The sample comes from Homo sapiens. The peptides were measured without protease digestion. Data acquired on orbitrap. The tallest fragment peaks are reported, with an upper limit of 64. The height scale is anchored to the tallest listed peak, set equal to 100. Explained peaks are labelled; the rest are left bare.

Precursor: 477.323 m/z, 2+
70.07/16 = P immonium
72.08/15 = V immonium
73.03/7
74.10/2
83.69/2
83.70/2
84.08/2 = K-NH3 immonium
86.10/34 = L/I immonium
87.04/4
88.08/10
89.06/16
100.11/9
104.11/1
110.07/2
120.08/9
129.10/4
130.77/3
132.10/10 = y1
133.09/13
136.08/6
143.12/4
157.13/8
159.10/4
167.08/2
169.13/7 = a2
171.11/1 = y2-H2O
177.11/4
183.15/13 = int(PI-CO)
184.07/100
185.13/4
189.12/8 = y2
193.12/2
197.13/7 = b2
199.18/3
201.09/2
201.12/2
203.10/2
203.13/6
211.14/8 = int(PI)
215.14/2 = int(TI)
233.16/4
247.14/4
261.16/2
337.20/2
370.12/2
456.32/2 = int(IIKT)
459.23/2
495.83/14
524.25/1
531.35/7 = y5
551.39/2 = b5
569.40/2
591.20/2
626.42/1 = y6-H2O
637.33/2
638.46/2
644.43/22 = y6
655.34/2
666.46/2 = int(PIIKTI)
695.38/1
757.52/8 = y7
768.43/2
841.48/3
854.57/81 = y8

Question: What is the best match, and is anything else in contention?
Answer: VPIIKTIGL, near certain

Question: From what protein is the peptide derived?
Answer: Transmembrane protein 144 (TMEM144, Q7Z5S9), residues 83 to 91.